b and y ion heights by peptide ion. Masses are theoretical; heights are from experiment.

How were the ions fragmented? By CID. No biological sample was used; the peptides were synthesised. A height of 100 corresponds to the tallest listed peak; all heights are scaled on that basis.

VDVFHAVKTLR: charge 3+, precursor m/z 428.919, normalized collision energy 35
215.10,14 = b2
259.18,1 = y4++
299.65,1 = b5++
308.71,1 = y5++
314.17,3 = b3
344.23,6 = y6++
384.71,4 = b7++
389.25,5 = y3
412.76,17 = y7++
486.29,33 = y8++
499.28,2 = b9++
517.35,20 = y4
535.83,100 = y9++
555.82,1 = b10++
593.34,79 = y10++
598.30,5 = b5
616.41,2 = y5
669.34,1 = b6
687.45,3 = y6
768.40,2 = b7

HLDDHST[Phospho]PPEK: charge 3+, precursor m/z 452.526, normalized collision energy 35
147.11,5 = y1
235.63,3 = y4++
251.15,10 = b2
309.64,19 = b5++
353.15,4 = b6++
366.18,22 = b3
369.66,7 = y6++
373.21,7 = y3
438.19,42 = y7++
443.66,100 = b7++
470.26,72 = y4
481.20,11 = b4
492.18,7 = b8++
495.70,37 = y8++
540.71,7 = b9++
553.21,19 = y9++
605.23,22 = b10++
609.76,9 = y10++
618.26,4 = b5
651.27,6 = y5
705.30,2 = b6
738.31,9 = y6

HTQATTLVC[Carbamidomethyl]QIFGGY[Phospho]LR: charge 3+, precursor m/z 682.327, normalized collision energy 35
288.20,5 = y2
294.63,2 = y4++
377.20,2 = b7++
396.68,6 = y6++
426.73,5 = b8++
438.21,3 = b4
453.22,7 = y7++
506.75,8 = b9++
517.25,5 = y8++
531.23,7 = y3
539.26,3 = b5
570.78,20 = b10++
588.25,25 = y4
597.26,18 = y9++
627.32,100 = b11++
640.30,6 = b6
645.28,69 = y5
646.80,25 = y10++
700.85,29 = b12++
703.34,4 = y11++
729.36,16 = b13++
753.39,8 = b7
753.86,2 = y12++
757.87,9 = b14++
792.34,83 = y6
804.39,2 = y13++
852.46,21 = b8
879.39,19 = b15++
903.93,3 = y15++
905.43,9 = y7
935.93,15 = b16++
954.46,2 = y16++
1012.49,4 = b9
1033.49,3 = y8
1140.55,8 = b10
1193.52,3 = y9
1253.63,3 = b11

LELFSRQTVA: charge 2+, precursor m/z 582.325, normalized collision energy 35
189.12,2 = y2
243.13,10 = b2
356.22,5 = b3
418.23,2 = y4
461.26,6 = y8++
488.27,14 = b8++
503.29,3 = b4
537.80,100 = b9++
574.33,3 = y5
661.36,9 = y6
746.42,4 = b6
808.43,11 = y7
874.48,4 = b7
921.52,12 = y8
975.53,10 = b8

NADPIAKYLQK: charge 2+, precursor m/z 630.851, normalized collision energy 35
275.17,1 = y2
388.26,2 = y3
538.31,100 = y9++
551.32,6 = y4
573.83,4 = y10++
710.38,3 = b7
873.45,1 = b8
986.53,3 = b9
1114.59,5 = b10

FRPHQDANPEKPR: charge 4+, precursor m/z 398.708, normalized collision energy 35
175.12,16 = y1
200.64,2 = y3++
269.65,34 = b4++
271.15,3 = y7+++
272.17,75 = y2
304.18,13 = b2
313.68,67 = y5++
322.82,2 = b8+++
333.68,24 = b5++
352.18,11 = y9+++
355.17,3 = b9+++
370.71,7 = y6++
391.19,19 = b6++
400.27,1 = y3
401.23,1 = b3
406.22,8 = y7++
426.71,13 = b7++
430.22,12 = y11+++
440.89,1 = b11+++
463.74,38 = y8++
473.24,1 = b12+++
482.25,4 = y12+++
483.73,100 = b8++
527.77,37 = y9++
529.31,14 = y4
532.26,10 = b9++
538.29,37 = b4
596.78,27 = b10++
626.36,15 = y5
666.35,2 = b5
852.41,2 = b7
966.45,3 = b8

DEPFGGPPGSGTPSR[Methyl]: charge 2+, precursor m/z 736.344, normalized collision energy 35
373.22,5 = y3
435.23,7 = y9++
474.27,1 = y4
489.20,1 = b4
531.29,4 = y5
546.22,5 = b5
603.24,11 = b6
614.31,100 = y13++
618.32,1 = y6
675.34,1 = y7
678.83,2 = y14++
772.39,3 = y8
869.45,21 = y9
926.47,13 = y10
941.40,3 = b10
983.49,9 = y11
1099.47,5 = b12
1130.56,1 = y12
1227.61,1 = y13

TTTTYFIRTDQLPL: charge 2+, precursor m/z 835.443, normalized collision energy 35
342.24,7 = y3
568.26,1 = b5
664.83,7 = b11++
686.37,4 = y6
715.33,2 = b6
721.37,20 = b12++
734.40,3 = y12++
769.90,10 = b13++
842.47,20 = y7
955.56,10 = y8
984.51,13 = b8
1085.56,5 = b9
1102.63,15 = y9
1200.59,5 = b10
1265.69,4 = y10
1328.65,20 = b11
1366.74,2 = y11
1441.73,100 = b12

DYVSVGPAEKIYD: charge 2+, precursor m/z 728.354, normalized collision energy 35
279.10,9 = b2
297.11,30 = y2
378.17,8 = b3
410.19,3 = y3
418.21,1 = y7++
446.72,22 = y8++
465.20,6 = b4
496.26,4 = y9++
523.76,5 = b10++
538.29,11 = y4
539.77,6 = y10++
564.27,9 = b5
580.30,18 = b11++
589.31,16 = y11++
621.29,20 = b6
661.83,99 = b12++
667.33,5 = y5
670.84,16 = y12++
718.34,1 = b7
738.37,1 = y6
789.38,6 = b8
835.42,36 = y7
892.44,88 = y8
918.42,8 = b9
991.51,12 = y9
1046.52,11 = b10
1078.54,27 = y10
1159.60,100 = b11
1177.61,4 = y11